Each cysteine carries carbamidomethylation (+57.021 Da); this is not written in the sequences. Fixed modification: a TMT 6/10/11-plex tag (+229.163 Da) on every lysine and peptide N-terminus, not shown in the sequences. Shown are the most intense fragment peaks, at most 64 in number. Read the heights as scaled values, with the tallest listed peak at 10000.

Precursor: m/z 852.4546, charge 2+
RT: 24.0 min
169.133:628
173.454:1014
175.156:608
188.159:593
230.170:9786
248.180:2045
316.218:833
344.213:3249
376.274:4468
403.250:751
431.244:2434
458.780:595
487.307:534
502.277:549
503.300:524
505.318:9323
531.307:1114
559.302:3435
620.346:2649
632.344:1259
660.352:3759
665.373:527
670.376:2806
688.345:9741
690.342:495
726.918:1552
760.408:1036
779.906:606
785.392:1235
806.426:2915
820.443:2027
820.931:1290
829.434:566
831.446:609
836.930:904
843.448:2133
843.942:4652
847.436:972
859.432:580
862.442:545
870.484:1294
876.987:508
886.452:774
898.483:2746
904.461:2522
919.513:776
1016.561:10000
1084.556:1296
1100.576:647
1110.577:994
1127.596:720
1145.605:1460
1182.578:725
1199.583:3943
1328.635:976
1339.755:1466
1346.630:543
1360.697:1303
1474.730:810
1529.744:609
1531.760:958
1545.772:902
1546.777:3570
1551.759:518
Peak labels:
ion	m/z
y1 +K	376.274
y2 +E	505.318
y3 +D	620.346
y4 +W	806.426
y5 +L	919.513
y6 +P	1016.561
y7 +E	1145.605
y9 +SQ	1360.697
b1 +N	344.213
b2 +S	431.244
b3 +Q	559.302
b4 +E	688.345
b5 +P	785.392
b6 +L	898.483
b7 +W	1084.556
b8 +D	1199.583
b9 +E	1328.635
y2-H2O	487.307
y7-H2O	1127.596
a1	316.218
a2	403.250
a3	531.307
a4	660.352
a6	870.484
parent-H2O++	843.448
parent-NH3++	843.942
whole tag	230.170
Ranking:
1) NSQEPLWDEK (confidence 0.99)
Mods: only the fixed ones; Formula: C70[13C]8H120N16[15N]2O24; Calculated monoisotopic mass: 1702.8932 Da; Matched intensity: 70%; Bond coverage: 9 of 9; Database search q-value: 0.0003; Neutral mass: 1702.895 Da

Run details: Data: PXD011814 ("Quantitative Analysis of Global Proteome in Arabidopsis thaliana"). The sample was obtained from Arabidopsis thaliana. The sample: material: seedling. The proteins had been digested by trypsin. For these measurements the instrument was Q Exactive and fragmentation was done by HCD.